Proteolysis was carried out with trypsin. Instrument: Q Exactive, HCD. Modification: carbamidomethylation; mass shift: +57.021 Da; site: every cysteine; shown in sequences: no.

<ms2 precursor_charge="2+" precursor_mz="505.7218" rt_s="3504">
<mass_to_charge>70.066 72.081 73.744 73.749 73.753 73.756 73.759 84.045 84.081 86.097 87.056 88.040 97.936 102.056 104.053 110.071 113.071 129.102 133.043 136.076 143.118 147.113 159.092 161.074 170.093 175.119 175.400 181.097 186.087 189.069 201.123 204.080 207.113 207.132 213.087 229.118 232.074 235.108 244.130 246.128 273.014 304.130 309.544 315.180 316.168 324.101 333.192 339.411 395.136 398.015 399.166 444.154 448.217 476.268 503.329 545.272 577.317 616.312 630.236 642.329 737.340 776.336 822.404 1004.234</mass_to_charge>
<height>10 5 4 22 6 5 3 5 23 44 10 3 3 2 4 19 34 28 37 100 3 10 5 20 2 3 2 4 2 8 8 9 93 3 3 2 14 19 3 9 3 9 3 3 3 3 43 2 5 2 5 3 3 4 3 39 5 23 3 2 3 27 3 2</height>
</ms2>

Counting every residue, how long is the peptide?
It has 8 residues.

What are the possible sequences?
AYCAPDWK 0.99

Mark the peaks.
136.076 imm(Y) | 207.113 a2 | 333.192 y2 | 545.272 y4 | 133.043 imm(C(cam)) | 129.102 y1-H2O | 776.336 y6 | 84.081 imm(K-NH3) | 616.312 y5 | 235.108 b2 | 232.074 CA internal | 147.113 y1 | 70.066 imm(P) | 204.080 CA-CO internal | 395.136 b3 | 159.092 imm(W) | 399.166 PDW internal | 324.101 YC internal | 213.087 PD internal | 444.154 CAPD internal | 88.040 imm(D) | 448.217 y3 | 315.180 y2-H2O | 316.168 y2-NH3

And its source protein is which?
EGF-like domain-containing protein (NEMVEDRAFT_v1g240820, A7RUQ1), residues 201 to 208.

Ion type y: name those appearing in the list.
y1, y2, y3, y4, y5 and y6.

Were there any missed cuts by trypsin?
Zero missed sites.